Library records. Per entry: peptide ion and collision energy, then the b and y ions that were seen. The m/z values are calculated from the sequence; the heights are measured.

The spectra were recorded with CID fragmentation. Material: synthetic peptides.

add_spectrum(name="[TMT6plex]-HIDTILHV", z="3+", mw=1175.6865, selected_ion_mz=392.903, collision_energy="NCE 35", ions=[
    (922.556, 62, "b6+"),
    (810.472, 52, "y7+"),
    (809.472, 104, "b5+"),
    (697.388, 229, "y6+"),
    (696.388, 62, "b4+"),
    (595.340, 52, "b3+"),
    (582.361, 375, "y5+"),
    (530.311, 302, "b7++"),
    (481.313, 115, "y4+"),
    (480.313, 52, "b2+"),
    (461.782, 167, "b6++"),
    (405.240, 313, "b5++"),
    (368.229, 281, "y3+"),
    (367.229, 709, "b1+"),
    (349.198, 250, "y6++"),
    (298.174, 1000, "b3++"),
    (291.684, 21, "y5++"),
    (255.145, 115, "y2+"),
    (240.660, 62, "b2++"),
    (184.118, 31, "b1++"),
    (118.086, 10, "y1+")
])

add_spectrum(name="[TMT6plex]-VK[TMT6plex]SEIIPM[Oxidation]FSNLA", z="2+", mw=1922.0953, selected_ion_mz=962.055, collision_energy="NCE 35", ions=[
    (1372.827, 20, "b8+"),
    (1237.613, 20, "y11+"),
    (1128.739, 1000, "b6+"),
    (1015.655, 210, "b5+"),
    (917.531, 320, "b12++"),
    (908.455, 50, "y8+"),
    (902.571, 60, "b4+"),
    (860.989, 230, "b11++"),
    (803.968, 50, "b10++"),
    (795.371, 340, "y7+"),
    (773.529, 20, "b3+"),
    (760.452, 60, "b9++"),
    (686.497, 70, "b2+"),
    (613.400, 20, "b7++"),
    (564.873, 70, "b6++")
])

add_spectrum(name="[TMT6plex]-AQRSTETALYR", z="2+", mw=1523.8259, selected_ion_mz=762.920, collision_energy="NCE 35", ions=[
    (1350.721, 615, "b10+"),
    (1187.658, 282, "b9+"),
    (1096.575, 26, "y9+"),
    (1074.574, 154, "b8+"),
    (1003.537, 51, "b7+"),
    (940.473, 410, "y8+"),
    (902.489, 718, "b6+"),
    (853.441, 128, "y7+"),
    (773.447, 51, "b5+"),
    (752.394, 26, "y6+"),
    (675.864, 1000, "b10++"),
    (672.399, 51, "b4+"),
    (623.351, 949, "y5+"),
    (612.820, 51, "y10++"),
    (594.333, 744, "b9++"),
    (585.367, 231, "b3+"),
    (537.791, 333, "b8++"),
    (522.303, 103, "y4+"),
    (502.272, 128, "b7++"),
    (451.266, 103, "y3+"),
    (429.266, 128, "b2+"),
    (338.182, 77, "y2+"),
    (301.207, 77, "b1+")
])

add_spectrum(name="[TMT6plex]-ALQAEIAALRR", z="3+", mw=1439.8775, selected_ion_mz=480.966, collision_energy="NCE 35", ions=[
    (1110.672, 20, "b9+"),
    (997.588, 40, "b8+"),
    (926.551, 30, "b7+"),
    (855.514, 70, "b6+"),
    (828.505, 10, "y7+"),
    (742.430, 790, "b5+"),
    (699.462, 60, "y6+"),
    (633.890, 1000, "b10++"),
    (613.387, 250, "b4+"),
    (586.378, 210, "y5+"),
    (570.846, 150, "y10++"),
    (542.350, 270, "b3+"),
    (515.341, 150, "y4+"),
    (514.304, 20, "y9++"),
    (450.275, 30, "y8++"),
    (444.304, 90, "y3+"),
    (414.291, 150, "b2+"),
    (350.235, 890, "y6++"),
    (331.220, 30, "y2+"),
    (301.207, 50, "b1+"),
    (293.693, 100, "y5++"),
    (258.174, 50, "y4++"),
    (222.656, 10, "y3++"),
    (175.119, 220, "y1+")
])

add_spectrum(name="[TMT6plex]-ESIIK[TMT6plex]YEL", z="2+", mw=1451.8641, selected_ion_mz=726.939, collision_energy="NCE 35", ions=[
    (1094.666, 220, "y7+"),
    (1029.671, 20, "b5+"),
    (1007.634, 80, "y6+"),
    (894.550, 200, "y5+"),
    (781.466, 200, "y4+"),
    (672.413, 160, "b4+"),
    (661.392, 1000, "b7++"),
    (596.871, 380, "b6++"),
    (559.329, 200, "b3+"),
    (547.837, 10, "y7++"),
    (515.339, 340, "b5++"),
    (446.245, 410, "b2+"),
    (359.213, 120, "b1+")
])

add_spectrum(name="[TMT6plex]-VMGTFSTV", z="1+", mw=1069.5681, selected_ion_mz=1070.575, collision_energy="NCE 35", ions=[
    (953.496, 1000, "b7+"),
    (852.449, 670, "b6+"),
    (765.417, 550, "b5+"),
    (742.344, 80, "y7+"),
    (618.348, 360, "b4+"),
    (611.304, 20, "y6+"),
    (554.282, 10, "y5+"),
    (517.301, 170, "b3+"),
    (460.279, 210, "b2+"),
    (329.239, 80, "b1+")
])